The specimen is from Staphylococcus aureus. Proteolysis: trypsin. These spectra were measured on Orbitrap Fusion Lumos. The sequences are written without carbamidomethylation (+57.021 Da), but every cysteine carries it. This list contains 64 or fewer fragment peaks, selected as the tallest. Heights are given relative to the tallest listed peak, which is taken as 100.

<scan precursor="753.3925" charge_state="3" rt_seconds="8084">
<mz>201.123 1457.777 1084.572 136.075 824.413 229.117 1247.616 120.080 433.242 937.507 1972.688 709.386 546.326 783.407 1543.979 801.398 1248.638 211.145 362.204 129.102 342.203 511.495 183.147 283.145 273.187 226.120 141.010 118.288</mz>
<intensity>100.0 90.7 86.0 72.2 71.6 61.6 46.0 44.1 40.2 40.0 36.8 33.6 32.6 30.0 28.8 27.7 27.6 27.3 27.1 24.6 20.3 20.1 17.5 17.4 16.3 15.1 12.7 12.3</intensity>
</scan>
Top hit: DILTTGAEPLYFLDYIATNK
Match confidence: 99%
PTMs: none
Molecular formula: C105H160N22O33
Calculated mass: 2257.1518 Da
Precursor mass error: +1.7 ppm
Matched intensity: 80%
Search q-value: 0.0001
Source protein: Phosphoribosylformylglycinamidine cyclo-ligase (purM, P67721)
Protein positions: 91-110
Protein's organism: Staphylococcus aureus
Specificity: one end was not made by the enzyme
Interpreted peaks: 201.123 a2, 1457.777 y12, 1084.572 y9, 136.075 Y immonium, 824.413 y7, 229.117 b2, 1247.616 y10, 120.080 F immonium, 433.242 y4, 937.507 y8, 709.386 y6, 546.326 y5, 801.398 b8, 211.145 int PL, 362.204 y3, 129.102 y1-H2O, 342.203 b3, 183.147 int PL-CO